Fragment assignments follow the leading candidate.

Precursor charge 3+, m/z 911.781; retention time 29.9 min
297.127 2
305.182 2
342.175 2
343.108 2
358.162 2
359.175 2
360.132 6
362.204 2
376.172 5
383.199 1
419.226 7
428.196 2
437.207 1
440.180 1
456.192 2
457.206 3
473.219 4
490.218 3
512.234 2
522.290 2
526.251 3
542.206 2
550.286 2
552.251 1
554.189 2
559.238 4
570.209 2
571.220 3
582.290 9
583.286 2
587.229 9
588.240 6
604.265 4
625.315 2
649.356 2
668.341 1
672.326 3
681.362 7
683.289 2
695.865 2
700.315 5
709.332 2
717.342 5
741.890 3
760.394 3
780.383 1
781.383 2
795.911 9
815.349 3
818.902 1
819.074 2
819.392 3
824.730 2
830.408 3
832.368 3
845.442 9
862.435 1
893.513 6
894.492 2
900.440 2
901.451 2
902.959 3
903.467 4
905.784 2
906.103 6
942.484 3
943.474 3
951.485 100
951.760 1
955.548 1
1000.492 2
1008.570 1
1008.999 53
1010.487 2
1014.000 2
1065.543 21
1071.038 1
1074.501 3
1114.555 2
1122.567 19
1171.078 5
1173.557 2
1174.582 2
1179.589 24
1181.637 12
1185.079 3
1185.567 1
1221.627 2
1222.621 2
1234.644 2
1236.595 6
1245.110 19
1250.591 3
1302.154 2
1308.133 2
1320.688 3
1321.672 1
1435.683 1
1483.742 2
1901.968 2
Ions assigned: 305.182 y3, 342.175 internal NNL, 358.162 b3-H2O, 359.175 internal LMN, 360.132 internal MNN, 362.204 y4, 376.172 b3, 419.226 y5, 457.206 internal NNLD, 473.219 internal LMNN, 490.218 b4, 512.234 internal PDVAE, 582.290 y6, 587.229 b5-NH3, 604.265 b5, 668.341 internal PDVAER, 681.362 y7, 695.865 y13(2+), 700.315 b6-NH3, 717.342 b6, 760.394 y14(2+), 795.911 y15(2+), 815.349 b7-NH3, 830.408 y23(3+), 832.368 b7, 845.442 y16(2+), 893.513 y9, 902.959 y17(2+), 903.467 y17(2+) 13C, 905.784 prec-H2O(3+), 906.103 prec-NH3(3+), 942.484 y18-H2O(2+), 951.485 y18(2+), 1000.492 y19-NH3(2+), 1008.999 y19(2+), 1065.543 y20(2+), 1122.567 y21(2+), 1171.078 y22-NH3(2+), 1179.589 y22(2+), 1234.644 y12, 1236.595 y23-NH3(2+), 1245.110 y23(2+), 1901.968 y18
Sequence: MLMNNLDPDVAERPEDLVVYGGTGK
Match confidence: 0.99
Formula: C117H189N31O40S2 | Intensity explained: 76% | Precursor neutral mass: 2732.321 Da | Order not fixed by the main ion series: M1-L2, P14-D16, L17-V18, T23-K25

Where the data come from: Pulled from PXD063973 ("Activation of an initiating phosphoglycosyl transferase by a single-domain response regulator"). This sample is of Myxococcus xanthus DK 1622 origin. Recorded for this sample: strain: DK1622 background; material: cells. The peptides come from proteins digested with trypsin. Run on Orbitrap Exploris 480, fragmented with HCD.